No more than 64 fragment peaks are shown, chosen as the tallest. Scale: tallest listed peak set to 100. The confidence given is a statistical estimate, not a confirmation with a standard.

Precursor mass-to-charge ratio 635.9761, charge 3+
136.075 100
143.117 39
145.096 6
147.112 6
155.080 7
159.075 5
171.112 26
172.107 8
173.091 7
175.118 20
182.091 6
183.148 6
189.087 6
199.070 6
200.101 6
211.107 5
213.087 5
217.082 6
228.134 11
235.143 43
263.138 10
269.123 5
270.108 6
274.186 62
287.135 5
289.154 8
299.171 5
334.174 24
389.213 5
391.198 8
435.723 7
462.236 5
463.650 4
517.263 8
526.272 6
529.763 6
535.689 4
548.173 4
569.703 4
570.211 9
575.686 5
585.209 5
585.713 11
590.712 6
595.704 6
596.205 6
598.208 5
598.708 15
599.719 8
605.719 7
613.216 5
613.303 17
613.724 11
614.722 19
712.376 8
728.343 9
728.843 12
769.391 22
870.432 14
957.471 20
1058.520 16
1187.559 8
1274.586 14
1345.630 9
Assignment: AVYVQASETSTGVSHDVR (prob. 99%)
Mods: none
Chemical formula: C80H128N24O30
Precursor error: -8.6 ppm
Bonds covered: 15 of 17
Taxon: Nitrospira moscoviensis
Neutral mass: 1904.906 Da
Assignments: y1 = 175.118 | y2 = 274.186 | y3 = 389.213 | y4 = 526.272 | y5 = 613.303 | y6 = 712.376 | y7 = 769.391 | y8 = 870.432 | y8++ = 435.723 | y9 = 957.471 | y10 = 1058.520 | y10++ = 529.763 | y11 = 1187.559 | y12 = 1274.586 | y13 = 1345.630 | b2 = 171.112 | b3 = 334.174 | y14-H2O++ = 728.343 | a2 = 143.117 | internal-AS = 159.075 | internal-QA-CO = 172.107 | internal-TS = 189.087 | internal-SE-H2O = 199.070 | internal-QA = 200.101 | internal-SE = 217.082 | internal-VQ = 228.134 | internal-VY-CO = 235.143 | internal-VY = 263.138 | internal-QAS-H2O = 269.123 | internal-QAS = 287.135 | internal-VQA = 299.171 | internal-YVQ = 391.198 | internal-YVQA = 462.236 | immonium Y = 136.075 | y14-H2O++ isotope = 728.843

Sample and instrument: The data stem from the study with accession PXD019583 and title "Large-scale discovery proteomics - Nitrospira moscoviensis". Taxonomy: Nitrospira moscoviensis. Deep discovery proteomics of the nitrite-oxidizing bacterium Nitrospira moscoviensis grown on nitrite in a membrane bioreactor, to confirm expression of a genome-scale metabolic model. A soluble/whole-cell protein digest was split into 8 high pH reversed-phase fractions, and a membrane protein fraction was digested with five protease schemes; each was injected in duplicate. Sample conditions: run type: fraction series; strain: M-1; genome: NZ_CP011801.1; material: cells; medium: NOB mineral salts medium with nitrite; setting: membrane bioreactor, steady state; extract: soluble protein fraction, high pH reversed-phase fractionated; fraction: high pH fraction 3. Digested with trypsin. MS instrument: Q Exactive.